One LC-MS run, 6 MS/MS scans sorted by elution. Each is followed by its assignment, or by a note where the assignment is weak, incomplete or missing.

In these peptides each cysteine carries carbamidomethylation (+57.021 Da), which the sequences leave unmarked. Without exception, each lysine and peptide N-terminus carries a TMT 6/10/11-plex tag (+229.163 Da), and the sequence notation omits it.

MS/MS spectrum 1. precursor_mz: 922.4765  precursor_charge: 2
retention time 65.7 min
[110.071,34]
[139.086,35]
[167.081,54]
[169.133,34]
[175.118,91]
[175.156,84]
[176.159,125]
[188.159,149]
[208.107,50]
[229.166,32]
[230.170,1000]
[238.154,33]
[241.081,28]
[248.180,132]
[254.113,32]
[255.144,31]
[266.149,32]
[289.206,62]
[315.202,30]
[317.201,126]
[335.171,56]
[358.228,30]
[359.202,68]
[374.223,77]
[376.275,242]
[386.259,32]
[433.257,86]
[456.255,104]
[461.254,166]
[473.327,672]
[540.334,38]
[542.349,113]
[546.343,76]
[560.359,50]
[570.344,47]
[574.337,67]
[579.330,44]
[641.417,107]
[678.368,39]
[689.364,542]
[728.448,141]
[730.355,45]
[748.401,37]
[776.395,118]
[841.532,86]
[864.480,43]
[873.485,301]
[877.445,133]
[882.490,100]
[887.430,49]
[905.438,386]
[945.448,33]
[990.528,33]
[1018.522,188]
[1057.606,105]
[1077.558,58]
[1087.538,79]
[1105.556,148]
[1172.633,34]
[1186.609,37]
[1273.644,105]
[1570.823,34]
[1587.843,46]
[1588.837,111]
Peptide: SGSLDSELSVS[+79.9663]PK, probability 0.95
Assignments:
[110.071,34] n/a
[139.086,35] n/a
[167.081,54] n/a
[169.133,34] n/a
[175.118,91] n/a
[175.156,84] n/a
[176.159,125] n/a
[188.159,149] n/a
[208.107,50] n/a
[229.166,32] n/a
[230.170,1000] tag ion
[238.154,33] n/a
[241.081,28] n/a
[248.180,132] n/a
[254.113,32] n/a
[255.144,31] n/a
[266.149,32] n/a
[289.206,62] a1
[315.202,30] n/a
[317.201,126] b1
[335.171,56] n/a
[358.228,30] n/a
[359.202,68] n/a
[374.223,77] b2
[376.275,242] y1
[386.259,32] n/a
[433.257,86] a3
[456.255,104] n/a
[461.254,166] b3
[473.327,672] y2
[540.334,38] n/a
[542.349,113] y3-H3PO4
[546.343,76] a4
[560.359,50] n/a
[570.344,47] n/a
[574.337,67] b4
[579.330,44] n/a
[641.417,107] y4-H3PO4
[678.368,39] n/a
[689.364,542] b5
[728.448,141] y5-H3PO4
[730.355,45] n/a
[748.401,37] a6
[776.395,118] b6
[841.532,86] y6-H3PO4
[864.480,43] n/a
[873.485,301] parent-H3PO4^2+
[877.445,133] a7
[882.490,100] n/a
[887.430,49] b7-H2O
[905.438,386] b7
[945.448,33] n/a
[990.528,33] a8
[1018.522,188] b8
[1057.606,105] y8-H3PO4
[1077.558,58] a9
[1087.538,79] b9-H2O
[1105.556,148] b9
[1172.633,34] y9-H3PO4
[1186.609,37] b10-H2O
[1273.644,105] b11-H3PO4
[1570.823,34] n/a
[1587.843,46] n/a
[1588.837,111] n/a

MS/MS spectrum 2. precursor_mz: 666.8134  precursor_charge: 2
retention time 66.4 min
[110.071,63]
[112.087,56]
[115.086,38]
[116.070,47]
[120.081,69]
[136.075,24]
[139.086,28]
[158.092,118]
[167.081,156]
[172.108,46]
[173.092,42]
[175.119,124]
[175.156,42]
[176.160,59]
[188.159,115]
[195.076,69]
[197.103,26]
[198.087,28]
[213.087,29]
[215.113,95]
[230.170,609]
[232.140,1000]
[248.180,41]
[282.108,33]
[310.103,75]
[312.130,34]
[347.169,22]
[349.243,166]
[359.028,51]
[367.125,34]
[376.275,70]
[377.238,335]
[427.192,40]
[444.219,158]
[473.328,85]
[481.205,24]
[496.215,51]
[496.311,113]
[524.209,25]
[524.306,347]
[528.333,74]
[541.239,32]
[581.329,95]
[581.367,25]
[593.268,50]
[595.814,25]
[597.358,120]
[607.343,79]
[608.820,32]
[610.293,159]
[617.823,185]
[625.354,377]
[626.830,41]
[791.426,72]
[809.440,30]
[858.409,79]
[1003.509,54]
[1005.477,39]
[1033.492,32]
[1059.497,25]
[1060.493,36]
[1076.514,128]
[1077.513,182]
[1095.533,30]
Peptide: FFTPS[+79.9663]PDGR, probability 0.99
Assignments:
[110.071,63] n/a
[112.087,56] Imm-R-NH3
[115.086,38] n/a
[116.070,47] n/a
[120.081,69] Imm-F
[136.075,24] n/a
[139.086,28] n/a
[158.092,118] y1-NH3
[167.081,156] n/a
[172.108,46] n/a
[173.092,42] n/a
[175.119,124] y1
[175.156,42] n/a
[176.160,59] n/a
[188.159,115] n/a
[195.076,69] n/a
[197.103,26] n/a
[198.087,28] n/a
[213.087,29] internal-PD
[215.113,95] y2-NH3
[230.170,609] tag ion
[232.140,1000] y2
[248.180,41] n/a
[282.108,33] n/a
[310.103,75] n/a
[312.130,34] n/a
[347.169,22] y3
[349.243,166] a1
[359.028,51] n/a
[367.125,34] n/a
[376.275,70] n/a
[377.238,335] b1
[427.192,40] y4-NH3
[444.219,158] y4
[473.328,85] n/a
[481.205,24] n/a
[496.215,51] n/a
[496.311,113] a2
[524.209,25] n/a
[524.306,347] b2
[528.333,74] n/a
[541.239,32] n/a
[581.329,95] n/a
[581.367,25] n/a
[593.268,50] n/a
[595.814,25] n/a
[597.358,120] a3
[607.343,79] b3-H2O
[608.820,32] n/a
[610.293,159] y6-H3PO4
[617.823,185] parent-H3PO4^2+
[625.354,377] b3
[626.830,41] n/a
[791.426,72] b5-H3PO4
[809.440,30] n/a
[858.409,79] y8-H3PO4
[1003.509,54] b7-H3PO4
[1005.477,39] n/a
[1033.492,32] n/a
[1059.497,25] n/a
[1060.493,36] n/a
[1076.514,128] n/a
[1077.513,182] n/a
[1095.533,30] n/a

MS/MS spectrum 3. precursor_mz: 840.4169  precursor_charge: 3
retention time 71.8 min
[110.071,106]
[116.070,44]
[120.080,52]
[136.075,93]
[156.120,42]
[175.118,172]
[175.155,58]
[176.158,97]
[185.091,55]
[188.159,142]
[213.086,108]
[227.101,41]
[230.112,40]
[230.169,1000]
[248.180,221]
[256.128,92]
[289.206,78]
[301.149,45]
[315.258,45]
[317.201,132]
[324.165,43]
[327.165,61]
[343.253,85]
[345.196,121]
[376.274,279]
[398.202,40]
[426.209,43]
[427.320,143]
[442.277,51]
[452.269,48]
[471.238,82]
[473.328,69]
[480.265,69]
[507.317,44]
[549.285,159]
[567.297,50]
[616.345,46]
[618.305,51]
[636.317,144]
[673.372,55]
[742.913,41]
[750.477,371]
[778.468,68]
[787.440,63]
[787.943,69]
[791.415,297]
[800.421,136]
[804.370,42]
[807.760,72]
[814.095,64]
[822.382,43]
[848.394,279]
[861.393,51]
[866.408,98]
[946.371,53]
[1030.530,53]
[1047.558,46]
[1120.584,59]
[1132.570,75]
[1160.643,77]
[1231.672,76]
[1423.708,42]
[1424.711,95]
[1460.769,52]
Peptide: SYSS[+79.9663]PDITQAIQEEEKR, probability 0.95; SYS[+79.9663]SPDITQAIQEEEKR, probability 0.05
The peaks do not settle the modification site.
Assignments (first sequence):
[110.071,106] n/a
[116.070,44] n/a
[120.080,52] n/a
[136.075,93] Imm-Y
[156.120,42] n/a
[175.118,172] y1
[175.155,58] n/a
[176.158,97] n/a
[185.091,55] n/a
[188.159,142] n/a
[213.086,108] n/a
[227.101,41] n/a
[230.112,40] n/a
[230.169,1000] tag ion
[248.180,221] n/a
[256.128,92] n/a
[289.206,78] a1
[301.149,45] internal-TQA
[315.258,45] n/a
[317.201,132] b1
[324.165,43] n/a
[327.165,61] n/a
[343.253,85] n/a
[345.196,121] n/a
[376.274,279] n/a
[398.202,40] n/a
[426.209,43] n/a
[427.320,143] n/a
[442.277,51] n/a
[452.269,48] a2
[471.238,82] n/a
[473.328,69] n/a
[480.265,69] b2
[507.317,44] n/a
[549.285,159] b3-H2O
[567.297,50] b3
[616.345,46] y8^2+
[618.305,51] n/a
[636.317,144] b4-H3PO4
[673.372,55] n/a
[742.913,41] n/a
[750.477,371] n/a
[778.468,68] n/a
[787.440,63] y11^2+
[787.943,69] y11^2+ isotope
[791.415,297] n/a
[800.421,136] n/a
[804.370,42] n/a
[807.760,72] parent-H3PO4^3+
[814.095,64] n/a
[822.382,43] n/a
[848.394,279] b6-H3PO4
[861.393,51] n/a
[866.408,98] n/a
[946.371,53] b6
[1030.530,53] y6-NH3
[1047.558,46] y6
[1120.584,59] n/a
[1132.570,75] n/a
[1160.643,77] y7
[1231.672,76] y8
[1423.708,42] n/a
[1424.711,95] n/a
[1460.769,52] y10

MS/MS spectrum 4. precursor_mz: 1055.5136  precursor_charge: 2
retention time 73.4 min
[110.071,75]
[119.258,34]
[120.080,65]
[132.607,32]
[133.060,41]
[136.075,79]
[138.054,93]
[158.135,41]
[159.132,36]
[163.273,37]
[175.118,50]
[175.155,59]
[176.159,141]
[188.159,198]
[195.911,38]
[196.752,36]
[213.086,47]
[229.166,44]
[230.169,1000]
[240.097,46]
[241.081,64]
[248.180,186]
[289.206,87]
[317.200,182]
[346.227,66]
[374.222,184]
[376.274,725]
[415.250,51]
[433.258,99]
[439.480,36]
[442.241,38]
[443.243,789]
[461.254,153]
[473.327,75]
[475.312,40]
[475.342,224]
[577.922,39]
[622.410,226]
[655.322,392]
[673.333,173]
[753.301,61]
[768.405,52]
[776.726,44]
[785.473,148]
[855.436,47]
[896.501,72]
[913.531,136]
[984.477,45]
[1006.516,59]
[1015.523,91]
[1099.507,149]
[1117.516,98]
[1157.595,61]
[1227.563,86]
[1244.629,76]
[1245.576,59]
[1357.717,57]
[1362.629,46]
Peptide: SGS[+79.9663]PDLSEDQYFVK, probability 0.99
Assignments:
[110.071,75] n/a
[119.258,34] n/a
[120.080,65] Imm-F
[132.607,32] n/a
[133.060,41] n/a
[136.075,79] Imm-Y
[138.054,93] n/a
[158.135,41] n/a
[159.132,36] n/a
[163.273,37] n/a
[175.118,50] n/a
[175.155,59] n/a
[176.159,141] n/a
[188.159,198] n/a
[195.911,38] n/a
[196.752,36] n/a
[213.086,47] internal-PD
[229.166,44] n/a
[230.169,1000] tag ion
[240.097,46] n/a
[241.081,64] n/a
[248.180,186] n/a
[289.206,87] a1
[317.200,182] b1
[346.227,66] a2
[374.222,184] b2
[376.274,725] y1
[415.250,51] n/a
[433.258,99] n/a
[439.480,36] n/a
[442.241,38] n/a
[443.243,789] b3-H3PO4
[461.254,153] n/a
[473.327,75] n/a
[475.312,40] n/a
[475.342,224] y2
[577.922,39] n/a
[622.410,226] y3
[655.322,392] b5-H3PO4
[673.333,173] n/a
[753.301,61] b5
[768.405,52] b6-H3PO4
[776.726,44] n/a
[785.473,148] y4
[855.436,47] b7-H3PO4
[896.501,72] y5-NH3
[913.531,136] y5
[984.477,45] b8-H3PO4
[1006.516,59] parent-H3PO4^2+
[1015.523,91] n/a
[1099.507,149] b9-H3PO4
[1117.516,98] n/a
[1157.595,61] y7
[1227.563,86] b10-H3PO4
[1244.629,76] y8
[1245.576,59] n/a
[1357.717,57] y9
[1362.629,46] n/a

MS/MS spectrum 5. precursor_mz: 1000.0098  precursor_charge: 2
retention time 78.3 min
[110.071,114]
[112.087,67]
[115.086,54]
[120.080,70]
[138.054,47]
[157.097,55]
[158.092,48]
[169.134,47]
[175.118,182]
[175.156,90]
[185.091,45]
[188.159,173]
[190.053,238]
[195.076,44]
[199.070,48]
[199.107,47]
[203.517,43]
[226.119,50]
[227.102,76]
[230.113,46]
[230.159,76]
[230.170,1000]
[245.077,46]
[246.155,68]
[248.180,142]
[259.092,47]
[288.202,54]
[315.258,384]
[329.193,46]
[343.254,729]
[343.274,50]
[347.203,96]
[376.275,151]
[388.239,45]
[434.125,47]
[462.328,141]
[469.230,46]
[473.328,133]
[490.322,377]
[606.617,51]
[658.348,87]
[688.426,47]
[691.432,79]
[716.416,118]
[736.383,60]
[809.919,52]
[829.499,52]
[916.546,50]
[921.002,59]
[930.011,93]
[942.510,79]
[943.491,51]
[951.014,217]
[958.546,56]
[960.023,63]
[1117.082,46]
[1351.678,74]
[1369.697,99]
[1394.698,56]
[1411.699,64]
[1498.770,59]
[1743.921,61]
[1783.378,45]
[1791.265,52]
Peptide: LFPELEERS[+79.9663]LETAR, probability 0.60; LFPELEERSLET[+79.9663]AR, probability 0.35
The peaks do not settle the modification site.
Assignments (first sequence):
[110.071,114] n/a
[112.087,67] Imm-R-NH3
[115.086,54] n/a
[120.080,70] Imm-F
[138.054,47] n/a
[157.097,55] n/a
[158.092,48] y1-NH3
[169.134,47] n/a
[175.118,182] y1
[175.156,90] n/a
[185.091,45] n/a
[188.159,173] n/a
[190.053,238] n/a
[195.076,44] n/a
[199.070,48] n/a
[199.107,47] n/a
[203.517,43] n/a
[226.119,50] n/a
[227.102,76] n/a
[230.113,46] n/a
[230.159,76] n/a
[230.170,1000] tag ion
[245.077,46] n/a
[246.155,68] y2
[248.180,142] n/a
[259.092,47] n/a
[288.202,54] n/a
[315.258,384] a1
[329.193,46] y3-H2O
[343.254,729] b1
[343.274,50] n/a
[347.203,96] y3
[376.275,151] n/a
[388.239,45] n/a
[434.125,47] n/a
[462.328,141] a2
[469.230,46] internal-PELE
[473.328,133] n/a
[490.322,377] b2
[606.617,51] n/a
[658.348,87] y6-H3PO4
[688.426,47] a4
[691.432,79] n/a
[716.416,118] b4
[736.383,60] n/a
[809.919,52] n/a
[829.499,52] b5
[916.546,50] n/a
[921.002,59] n/a
[930.011,93] n/a
[942.510,79] n/a
[943.491,51] y8-H3PO4
[951.014,217] parent-H3PO4^2+
[958.546,56] b6
[960.023,63] n/a
[1117.082,46] n/a
[1351.678,74] n/a
[1369.697,99] n/a
[1394.698,56] n/a
[1411.699,64] n/a
[1498.770,59] n/a
[1743.921,61] n/a
[1783.378,45] n/a
[1791.265,52] n/a

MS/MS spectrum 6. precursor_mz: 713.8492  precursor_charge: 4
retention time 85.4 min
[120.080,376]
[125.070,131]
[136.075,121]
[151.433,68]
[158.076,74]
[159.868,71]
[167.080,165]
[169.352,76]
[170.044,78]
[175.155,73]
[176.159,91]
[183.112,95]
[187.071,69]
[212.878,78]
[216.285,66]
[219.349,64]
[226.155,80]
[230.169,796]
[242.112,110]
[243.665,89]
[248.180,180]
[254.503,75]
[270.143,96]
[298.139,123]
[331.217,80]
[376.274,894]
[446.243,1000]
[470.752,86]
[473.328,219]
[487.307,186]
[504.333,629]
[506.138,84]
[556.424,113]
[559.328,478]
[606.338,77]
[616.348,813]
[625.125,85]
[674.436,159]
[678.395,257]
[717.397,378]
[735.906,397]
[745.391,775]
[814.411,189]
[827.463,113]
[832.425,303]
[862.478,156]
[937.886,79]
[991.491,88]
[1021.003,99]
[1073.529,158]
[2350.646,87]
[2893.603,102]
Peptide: TDLGESTAS[+79.9663]LDS[+79.9663]IVRDEGIQK, probability 0.75; TDLGEST[+79.9663]ASLDS[+79.9663]IVRDEGIQK, probability 0.25
The peaks do not settle the modification site.
Assignments (first sequence):
[120.080,376] n/a
[125.070,131] n/a
[136.075,121] n/a
[151.433,68] n/a
[158.076,74] n/a
[159.868,71] n/a
[167.080,165] n/a
[169.352,76] n/a
[170.044,78] n/a
[175.155,73] n/a
[176.159,91] n/a
[183.112,95] n/a
[187.071,69] internal-GE
[212.878,78] n/a
[216.285,66] n/a
[219.349,64] n/a
[226.155,80] n/a
[230.169,796] tag ion
[242.112,110] n/a
[243.665,89] n/a
[248.180,180] n/a
[254.503,75] n/a
[270.143,96] n/a
[298.139,123] n/a
[331.217,80] b1
[376.274,894] y1
[446.243,1000] b2
[470.752,86] n/a
[473.328,219] n/a
[487.307,186] y2-NH3
[504.333,629] y2
[506.138,84] n/a
[556.424,113] n/a
[559.328,478] b3
[606.338,77] n/a
[616.348,813] b4
[625.125,85] n/a
[674.436,159] y4
[678.395,257] y10-H3PO4^2+
[717.397,378] a5
[735.906,397] y11-H3PO4^2+
[745.391,775] b5
[814.411,189] b6-H2O
[827.463,113] n/a
[832.425,303] b6
[862.478,156] n/a
[937.886,79] n/a
[991.491,88] n/a
[1021.003,99] n/a
[1073.529,158] b9-H3PO4
[2350.646,87] n/a
[2893.603,102] n/a

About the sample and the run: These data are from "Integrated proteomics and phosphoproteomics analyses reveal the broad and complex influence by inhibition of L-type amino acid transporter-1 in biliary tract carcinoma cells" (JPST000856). Material from Homo sapiens was analysed. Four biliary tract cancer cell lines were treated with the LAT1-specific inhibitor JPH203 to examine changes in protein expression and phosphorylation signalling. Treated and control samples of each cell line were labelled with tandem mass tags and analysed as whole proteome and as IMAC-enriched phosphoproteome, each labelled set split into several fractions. Recorded for this sample: strain: KKU-213; material: biliary tract cancer cells; extract: IMAC phosphopeptide enrichment. Protease for the digest: trypsin. Measured on Q Exactive.